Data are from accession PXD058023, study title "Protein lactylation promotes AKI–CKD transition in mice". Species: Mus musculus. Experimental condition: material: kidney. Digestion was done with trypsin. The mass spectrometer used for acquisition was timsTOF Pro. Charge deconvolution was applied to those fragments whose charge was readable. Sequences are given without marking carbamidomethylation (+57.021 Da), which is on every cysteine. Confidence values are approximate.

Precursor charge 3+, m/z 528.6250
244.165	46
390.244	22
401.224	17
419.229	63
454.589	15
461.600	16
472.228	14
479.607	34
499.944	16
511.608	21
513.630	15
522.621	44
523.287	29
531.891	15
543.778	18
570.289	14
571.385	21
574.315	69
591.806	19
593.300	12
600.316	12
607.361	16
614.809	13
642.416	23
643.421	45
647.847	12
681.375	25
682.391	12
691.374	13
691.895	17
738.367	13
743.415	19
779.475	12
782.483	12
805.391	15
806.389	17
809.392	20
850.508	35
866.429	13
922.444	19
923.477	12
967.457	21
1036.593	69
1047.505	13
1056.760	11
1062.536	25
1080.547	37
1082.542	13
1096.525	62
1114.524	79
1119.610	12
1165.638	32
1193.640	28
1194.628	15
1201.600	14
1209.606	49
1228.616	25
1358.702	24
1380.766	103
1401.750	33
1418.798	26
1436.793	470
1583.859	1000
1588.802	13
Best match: FGK[+86.0368]EWAHATIIPK
Match confidence: 90%
PTMs: hydroxyisobutyrylation on K3; Calculated mass: 1582.8508 Da; Precursor error: +1.5 ppm; Explained intensity: 71%; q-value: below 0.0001; Protein match: Serine/threonine-protein phosphatase 2A 65 kDa regulatory subunit A alpha isoform (Ppp2r1a, Q76MZ3); Protein positions: 473-485; Taxon: Mus musculus; Order not fixed by the main ion series: G2-K3, P12-K13
Peak assignments:
244.165	y2
390.244	y7++
401.224	b3-H2O
419.229	b3
522.621	prec-H2O+++
571.385	y5
574.315	y10-H2O++
642.416	y6
681.375	y11-H2O++
779.475	y7
805.391	b6
850.508	y8
1036.593	y9
1096.525	b9-H2O
1114.524	b9
1165.638	y10
1209.606	b10-H2O
1418.798	y12-H2O
1436.793	y12
1583.859	prec